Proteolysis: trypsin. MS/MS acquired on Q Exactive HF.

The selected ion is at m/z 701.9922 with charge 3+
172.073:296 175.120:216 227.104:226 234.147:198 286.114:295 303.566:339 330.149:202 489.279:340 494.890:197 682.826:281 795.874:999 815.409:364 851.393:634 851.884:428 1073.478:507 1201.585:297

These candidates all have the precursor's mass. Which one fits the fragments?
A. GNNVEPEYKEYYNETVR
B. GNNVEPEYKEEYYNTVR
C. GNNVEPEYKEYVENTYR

GNNVEPEYKEEYYNTVR, listed as B.

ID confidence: confident
Assigned peaks: 795.874 is y12++, 851.393 is y13-H2O++, 1073.478 is y8, 851.884 is y13-NH3++, 815.409 is y6, 489.279 is y4, 1201.585 is y9, 172.073 is b2, 286.114 is b3, 682.826 is y10++, 227.104 is int(EP), 175.120 is y1